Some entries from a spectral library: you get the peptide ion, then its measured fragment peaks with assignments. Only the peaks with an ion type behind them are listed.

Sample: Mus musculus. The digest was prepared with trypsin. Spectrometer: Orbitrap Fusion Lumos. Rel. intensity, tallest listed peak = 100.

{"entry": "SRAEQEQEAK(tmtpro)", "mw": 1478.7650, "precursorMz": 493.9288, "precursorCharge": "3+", "peaks": [[158.092,4.1,"b3^2+"],[173.092,3.2,"int AE-CO"],[201.087,4.5,"int AE"],[227.114,16.9,"b2-NH3"],[240.098,16.6,"int EQ-H2O"],[244.140,11.9,"b2"],[258.108,9.9,"int EQ"],[287.182,3.9,"a3"],[298.151,4.1,"b3-NH3"],[305.214,14.5,"intact tag"],[315.177,9.2,"b3"],[416.225,16.4,"a4"],[426.210,6.4,"b4-H2O"],[427.193,3.8,"b4-NH3"],[444.220,56.7,"b4"],[451.320,100.0,"y1"],[522.357,70.9,"y2"],[544.283,19.3,"a5"],[554.268,3.2,"b5-H2O"],[555.252,7.2,"b5-NH3"],[572.278,65.0,"b5"],[633.389,10.1,"y3-H2O"],[651.399,26.2,"y3"],[673.326,51.4,"a6"],[683.310,3.9,"b6-H2O"],[684.294,9.2,"b6-NH3"],[701.321,58.6,"b6"],[761.446,4.9,"y4-H2O"],[762.431,4.9,"y4-NH3"],[801.384,13.6,"a7"],[829.379,23.8,"b7"],[930.426,10.5,"a8"],[958.421,6.9,"b8"]]}
Estimated confidence: near certain, 99%

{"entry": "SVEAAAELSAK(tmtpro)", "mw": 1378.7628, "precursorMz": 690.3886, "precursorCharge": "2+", "peaks": [[159.112,87.9,"a2"],[169.097,11.3,"b2-H2O"],[187.107,73.5,"b2"],[272.123,25.5,"int EAA"],[298.139,15.2,"b3-H2O"],[305.214,100.0,"intact tag"],[316.150,49.9,"b3"],[369.177,22.5,"b4-H2O"],[387.187,34.4,"b4"],[440.213,35.1,"b5-H2O"],[451.319,93.6,"y1"],[522.357,55.9,"y2"],[609.388,81.4,"y3"],[722.470,19.9,"y4"],[851.512,14.9,"y5"],[922.551,16.5,"y6"]]}
Estimated confidence: near certain, 99%

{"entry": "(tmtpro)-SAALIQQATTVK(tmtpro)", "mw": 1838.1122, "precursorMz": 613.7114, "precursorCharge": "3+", "peaks": [[305.214,19.5,"intact tag"],[392.246,11.2,"b1"],[451.319,85.0,"y1"],[463.283,11.7,"b2"],[534.320,51.8,"b3"],[550.387,25.8,"y2"],[647.404,100.0,"b4"],[651.434,13.9,"y3"],[732.493,16.8,"a5"],[752.482,16.7,"y4"],[760.487,45.4,"b5"],[888.544,12.5,"b6"]]}
Estimated confidence: near certain, 99%

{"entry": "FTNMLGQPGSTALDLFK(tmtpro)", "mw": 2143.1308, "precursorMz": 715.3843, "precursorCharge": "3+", "peaks": [[120.080,45.0,"immonium F"],[155.081,7.0,"int PG"],[173.091,3.8,"int TA"],[201.123,9.5,"int LD-CO"],[216.097,6.3,"int TN"],[221.128,4.4,"a2"],[224.102,7.4,"int PGS-H2O"],[229.117,5.8,"int LD"],[231.112,4.4,"b2-H2O"],[242.113,8.7,"int PGS"],[246.090,4.5,"int NM"],[249.122,5.3,"b2"],[305.214,21.1,"intact tag"],[345.155,10.2,"b3-H2O"],[347.138,6.4,"int TNM"],[359.173,4.7,"int NML"],[363.166,17.9,"b3"],[414.197,9.2,"int PGSTA"],[451.319,100.0,"y1"],[494.206,6.0,"b4"],[598.387,81.8,"y2"],[607.289,7.9,"b5"],[664.310,3.7,"b6"],[711.471,17.7,"y3"],[775.343,9.3,"b7-NH3"],[792.369,9.0,"b7"],[826.497,18.9,"y4"],[939.581,6.9,"y5"]]}
Estimated confidence: near certain, 99%

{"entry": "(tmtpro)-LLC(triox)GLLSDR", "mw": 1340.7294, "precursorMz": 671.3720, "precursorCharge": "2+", "peaks": [[112.087,1.9,"immonium R-NH3"],[158.092,6.0,"y1-NH3"],[171.112,1.6,"int GL"],[175.119,54.1,"y1"],[201.123,1.5,"int LS"],[203.066,3.1,"int SD"],[273.119,6.7,"y2-NH3"],[290.145,19.2,"y2"],[305.214,17.0,"intact tag"],[359.167,4.0,"y3-H2O"],[360.151,8.8,"y3-NH3"],[377.177,89.6,"y3"],[390.303,27.7,"a1"],[418.298,90.2,"b1"],[472.251,7.0,"y4-H2O"],[473.235,6.0,"y4-NH3"],[490.261,93.1,"y4"],[503.387,7.5,"a2"],[531.382,100.0,"b2"],[603.345,17.1,"y5"],[642.356,4.5,"y6-H2O"],[643.341,2.9,"y6-NH3"],[660.366,96.0,"y6"],[682.375,3.3,"b3"],[739.396,10.9,"b4"]]}
Estimated confidence: very likely, 90%